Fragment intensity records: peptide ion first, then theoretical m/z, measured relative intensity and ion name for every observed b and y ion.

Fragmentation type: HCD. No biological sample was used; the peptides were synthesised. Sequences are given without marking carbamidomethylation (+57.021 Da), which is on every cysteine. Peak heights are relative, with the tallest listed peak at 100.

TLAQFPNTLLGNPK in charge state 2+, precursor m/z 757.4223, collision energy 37
  m/z: 147.113 | I: 5 y1
  m/z: 215.139 | I: 100 b2
  m/z: 244.166 | I: 43 y2
  m/z: 286.176 | I: 25 b3
  m/z: 358.208 | I: 13 y3
  m/z: 414.235 | I: 10 b4
  m/z: 415.230 | I: 42 y4
  m/z: 477.274 | I: 9 y9++
  m/z: 528.314 | I: 32 y5
  m/z: 550.809 | I: 2 y10++
  m/z: 561.303 | I: 5 b5
  m/z: 641.398 | I: 14 y6
  m/z: 742.446 | I: 13 y7
  m/z: 772.399 | I: 1 b7
  m/z: 856.489 | I: 12 y8
  m/z: 953.541 | I: 81 y9
  m/z: 1100.610 | I: 21 y10
  m/z: 1228.668 | I: 2 y11
  m/z: 1299.706 | I: 4 y12

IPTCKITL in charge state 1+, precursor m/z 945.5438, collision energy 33
  m/z: 211.144 | I: 7 b2
  m/z: 312.192 | I: 6 b3
  m/z: 472.222 | I: 13 b4
  m/z: 474.329 | I: 10 y4
  m/z: 600.317 | I: 100 b5
  m/z: 634.359 | I: 10 y5
  m/z: 713.401 | I: 56 b6
  m/z: 814.449 | I: 29 b7
  m/z: 832.460 | I: 22 y7

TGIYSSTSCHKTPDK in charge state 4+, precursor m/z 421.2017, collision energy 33
  m/z: 147.113 | I: 100 y1
  m/z: 159.076 | I: 18 b2
  m/z: 262.140 | I: 14 y2
  m/z: 272.160 | I: 25 b3
  m/z: 359.193 | I: 42 y3
  m/z: 363.201 | I: 12 y6++
  m/z: 443.216 | I: 9 y7++
  m/z: 460.240 | I: 23 y4
  m/z: 486.732 | I: 30 y8++
  m/z: 537.256 | I: 24 y9++
  m/z: 580.772 | I: 18 y10++
  m/z: 588.335 | I: 20 y5
  m/z: 624.288 | I: 20 y11++
  m/z: 725.394 | I: 12 y6
  m/z: 885.425 | I: 5 y7

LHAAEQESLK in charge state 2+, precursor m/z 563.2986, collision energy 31
  m/z: 147.113 | I: 8 y1
  m/z: 251.150 | I: 78 b2
  m/z: 260.197 | I: 4 y2
  m/z: 322.187 | I: 19 b3
  m/z: 347.229 | I: 9 y3
  m/z: 390.188 | I: 1 b7++
  m/z: 393.224 | I: 3 b4
  m/z: 433.704 | I: 1 b8++
  m/z: 476.271 | I: 4 y4
  m/z: 506.757 | I: 84 y9++
  m/z: 522.267 | I: 3 b5
  m/z: 604.330 | I: 5 y5
  m/z: 650.326 | I: 2 b6
  m/z: 733.373 | I: 7 y6
  m/z: 779.368 | I: 3 b7
  m/z: 804.410 | I: 28 y7
  m/z: 866.400 | I: 5 b8
  m/z: 875.447 | I: 100 y8
  m/z: 979.484 | I: 2 b9
  m/z: 1012.506 | I: 3 y9

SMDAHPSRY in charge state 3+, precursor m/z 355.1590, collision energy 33
  m/z: 182.081 | I: 2 y1
  m/z: 219.080 | I: 3 b2
  m/z: 261.637 | I: 4 y4++
  m/z: 330.167 | I: 12 y5++
  m/z: 334.107 | I: 1 b3
  m/z: 338.182 | I: 2 y2
  m/z: 365.685 | I: 2 y6++
  m/z: 423.199 | I: 5 y7++
  m/z: 425.214 | I: 11 y3
  m/z: 488.719 | I: 2 y8++
  m/z: 522.267 | I: 100 y4
  m/z: 659.326 | I: 5 y5
  m/z: 730.363 | I: 4 y6
  m/z: 845.390 | I: 2 y7

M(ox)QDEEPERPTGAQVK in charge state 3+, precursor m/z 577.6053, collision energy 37
  m/z: 147.113 | I: 41 y1
  m/z: 246.181 | I: 26 y2
  m/z: 276.101 | I: 14 b2
  m/z: 350.703 | I: 2 y7++
  m/z: 374.240 | I: 3 y3
  m/z: 391.128 | I: 8 b3
  m/z: 428.754 | I: 9 y8++
  m/z: 445.277 | I: 2 y4
  m/z: 493.275 | I: 5 y9++
  m/z: 502.298 | I: 4 y5
  m/z: 520.171 | I: 4 b4
  m/z: 541.801 | I: 100 y10++
  m/z: 603.346 | I: 2 y6
  m/z: 606.323 | I: 20 y11++
  m/z: 643.770 | I: 2 b11++
  m/z: 649.213 | I: 2 b5
  m/z: 670.844 | I: 28 y12++
  m/z: 679.288 | I: 2 b12++
  m/z: 700.399 | I: 16 y7
  m/z: 728.357 | I: 39 y13++
  m/z: 792.387 | I: 6 y14++
  m/z: 856.500 | I: 3 y8
  m/z: 985.543 | I: 2 y9
  m/z: 1082.595 | I: 11 y10
  m/z: 1357.569 | I: 1 b12

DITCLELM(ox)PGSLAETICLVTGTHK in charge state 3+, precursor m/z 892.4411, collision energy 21
  m/z: 147.113 | I: 1 y1
  m/z: 229.118 | I: 12 b2
  m/z: 330.166 | I: 10 b3
  m/z: 442.241 | I: 2 y4
  m/z: 458.239 | I: 1 y8++
  m/z: 490.197 | I: 10 b4
  m/z: 514.781 | I: 1 y9++
  m/z: 543.289 | I: 3 y5
  m/z: 565.305 | I: 1 y10++
  m/z: 603.281 | I: 15 b5
  m/z: 629.827 | I: 1 y11++
  m/z: 642.357 | I: 2 y6
  m/z: 721.887 | I: 1 y13++
  m/z: 732.323 | I: 17 b6
  m/z: 755.441 | I: 1 y7
  m/z: 765.403 | I: 2 y14++
  m/z: 793.914 | I: 2 y15++
  m/z: 842.440 | I: 100 y16++
  m/z: 845.407 | I: 14 b7
  m/z: 915.472 | I: 5 y8
  m/z: 915.958 | I: 49 y17++
  m/z: 972.500 | I: 50 y18++
  m/z: 992.443 | I: 19 b8
  m/z: 1037.021 | I: 62 y19++
  m/z: 1093.563 | I: 33 y20++
  m/z: 1129.603 | I: 2 y10
  m/z: 1173.579 | I: 18 y21++
  m/z: 1224.103 | I: 11 y22++
  m/z: 1258.646 | I: 1 y11
  m/z: 1329.683 | I: 2 y12
  m/z: 1683.873 | I: 1 y16

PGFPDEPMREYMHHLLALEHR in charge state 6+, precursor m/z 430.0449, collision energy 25
  m/z: 155.081 | I: 41 b2
  m/z: 156.593 | I: 7 y2++
  m/z: 175.119 | I: 14 y1
  m/z: 277.656 | I: 15 y4++
  m/z: 302.150 | I: 96 b3
  m/z: 312.178 | I: 50 y2
  m/z: 313.174 | I: 20 y5++
  m/z: 330.194 | I: 13 y8+++
  m/z: 369.716 | I: 11 y6++
  m/z: 375.881 | I: 6 y9+++
  m/z: 426.259 | I: 8 y7++
  m/z: 441.220 | I: 55 y3
  m/z: 494.788 | I: 18 y8++
  m/z: 514.230 | I: 100 b5
  m/z: 514.237 | I: 100 b9++
  m/z: 554.305 | I: 34 y4
  m/z: 563.317 | I: 7 y9++
  m/z: 612.643 | I: 11 y14+++
  m/z: 625.342 | I: 46 y5
  m/z: 644.994 | I: 13 y15+++
  m/z: 738.426 | I: 29 y6
  m/z: 851.510 | I: 5 y7

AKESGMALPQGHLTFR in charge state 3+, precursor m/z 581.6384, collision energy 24
  m/z: 175.119 | I: 2 y1
  m/z: 200.139 | I: 42 b2
  m/z: 329.182 | I: 18 b3
  m/z: 337.193 | I: 3 y5++
  m/z: 365.703 | I: 8 y6++
  m/z: 416.214 | I: 7 b4
  m/z: 423.235 | I: 10 y3
  m/z: 473.235 | I: 2 b5
  m/z: 478.259 | I: 67 y8++
  m/z: 534.801 | I: 11 y9++
  m/z: 536.319 | I: 10 y4
  m/z: 570.320 | I: 20 y10++
  m/z: 604.276 | I: 8 b6
  m/z: 635.840 | I: 9 y11++
  m/z: 660.840 | I: 5 b13++
  m/z: 664.351 | I: 24 y12++
  m/z: 673.378 | I: 5 y5
  m/z: 675.313 | I: 15 b7
  m/z: 707.867 | I: 50 y13++
  m/z: 730.399 | I: 16 y6
  m/z: 772.388 | I: 100 y14++
  m/z: 788.397 | I: 24 b8
  m/z: 858.458 | I: 6 y7
  m/z: 955.511 | I: 53 y8
  m/z: 1068.595 | I: 5 y9
  m/z: 1139.632 | I: 2 y10

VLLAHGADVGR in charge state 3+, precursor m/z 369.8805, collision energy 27
  m/z: 175.119 | I: 3 y1
  m/z: 213.160 | I: 8 b2
  m/z: 232.140 | I: 3 y2
  m/z: 331.209 | I: 24 y3
  m/z: 356.180 | I: 100 y7++
  m/z: 391.699 | I: 33 y8++
  m/z: 446.236 | I: 5 y4
  m/z: 448.241 | I: 38 y9++
  m/z: 504.783 | I: 30 y10++
  m/z: 517.273 | I: 8 y5
  m/z: 574.294 | I: 67 y6
  m/z: 711.353 | I: 15 y7
  m/z: 777.425 | I: 1 b8
  m/z: 782.390 | I: 13 y8
  m/z: 895.474 | I: 1 y9

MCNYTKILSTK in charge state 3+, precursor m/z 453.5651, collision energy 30
  m/z: 147.113 | I: 19 y1
  m/z: 248.160 | I: 14 y2
  m/z: 292.078 | I: 14 b2
  m/z: 335.193 | I: 30 y3
  m/z: 395.755 | I: 2 y7++
  m/z: 406.121 | I: 7 b3
  m/z: 448.277 | I: 28 y4
  m/z: 477.287 | I: 10 y8++
  m/z: 534.308 | I: 24 y9++
  m/z: 561.361 | I: 27 y5
  m/z: 569.185 | I: 4 b4
  m/z: 614.324 | I: 100 y10++
  m/z: 670.232 | I: 2 b5
  m/z: 689.456 | I: 12 y6
  m/z: 790.503 | I: 20 y7
  m/z: 953.567 | I: 16 y8

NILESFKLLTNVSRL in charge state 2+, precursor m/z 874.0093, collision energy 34
  m/z: 132.102 | I: 1 y1
  m/z: 228.134 | I: 100 b2
  m/z: 288.203 | I: 4 y2
  m/z: 341.218 | I: 42 b3
  m/z: 375.235 | I: 9 y3
  m/z: 470.261 | I: 15 b4
  m/z: 474.303 | I: 7 y4
  m/z: 522.332 | I: 8 y9++
  m/z: 557.293 | I: 9 b5
  m/z: 588.346 | I: 13 y5
  m/z: 595.866 | I: 2 y10++
  m/z: 639.382 | I: 10 y11++
  m/z: 689.394 | I: 51 y6
  m/z: 703.904 | I: 20 y12++
  m/z: 760.446 | I: 37 y13++
  m/z: 802.478 | I: 69 y7
  m/z: 808.462 | I: 6 b14++
  m/z: 816.988 | I: 8 y14++
  m/z: 915.562 | I: 84 y8
  m/z: 945.540 | I: 17 b8
  m/z: 1043.657 | I: 54 y9
  m/z: 1058.625 | I: 4 b9
  m/z: 1190.726 | I: 40 y10
  m/z: 1277.758 | I: 70 y11
  m/z: 1372.783 | I: 2 b12
  m/z: 1406.800 | I: 63 y12
  m/z: 1519.884 | I: 47 y13

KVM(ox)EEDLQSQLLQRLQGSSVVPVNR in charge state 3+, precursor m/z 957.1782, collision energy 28
  m/z: 175.119 | I: 25 y1
  m/z: 228.171 | I: 22 b2
  m/z: 375.206 | I: 11 b3
  m/z: 485.283 | I: 36 y4
  m/z: 504.249 | I: 11 b4
  m/z: 584.352 | I: 8 y5
  m/z: 633.291 | I: 12 b5
  m/z: 656.378 | I: 23 y12++
  m/z: 683.420 | I: 6 y6
  m/z: 720.408 | I: 36 y13++
  m/z: 748.318 | I: 22 b6
  m/z: 770.452 | I: 7 y7
  m/z: 776.950 | I: 30 y14++
  m/z: 833.492 | I: 23 y15++
  m/z: 861.402 | I: 8 b7
  m/z: 897.521 | I: 27 y16++
  m/z: 914.485 | I: 55 b15++
  m/z: 914.505 | I: 55 y9
  m/z: 941.037 | I: 94 y17++
  m/z: 978.515 | I: 7 b16++
  m/z: 989.461 | I: 9 b8
  m/z: 1005.066 | I: 74 y18++
  m/z: 1042.564 | I: 10 y10
  m/z: 1061.608 | I: 100 y19++
  m/z: 1119.122 | I: 83 y20++
  m/z: 1143.592 | I: 8 b20++
  m/z: 1155.648 | I: 11 y11
  m/z: 1183.643 | I: 40 y21++
  m/z: 1193.126 | I: 18 b21++
  m/z: 1248.164 | I: 52 y22++
  m/z: 1321.682 | I: 44 y23++
  m/z: 1371.216 | I: 21 y24++

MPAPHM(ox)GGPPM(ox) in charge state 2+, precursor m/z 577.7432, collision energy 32
  m/z: 166.053 | I: 19 y1
  m/z: 229.101 | I: 12 b2
  m/z: 263.106 | I: 100 y2
  m/z: 300.138 | I: 36 b3
  m/z: 360.159 | I: 71 y3
  m/z: 397.190 | I: 2 b4
  m/z: 398.167 | I: 38 b8++
  m/z: 417.180 | I: 7 y4
  m/z: 428.178 | I: 5 y8++
  m/z: 446.694 | I: 25 b9++
  m/z: 463.697 | I: 3 y9++
  m/z: 474.202 | I: 5 y5
  m/z: 495.220 | I: 4 b10++
  m/z: 512.223 | I: 49 y10++
  m/z: 534.249 | I: 8 b5
  m/z: 621.237 | I: 6 y6
  m/z: 681.285 | I: 4 b6
  m/z: 738.306 | I: 3 b7
  m/z: 758.296 | I: 9 y7
  m/z: 795.328 | I: 60 b8
  m/z: 855.349 | I: 28 y8
  m/z: 892.380 | I: 11 b9
  m/z: 926.386 | I: 12 y9
  m/z: 989.433 | I: 2 b10
  m/z: 1023.439 | I: 15 y10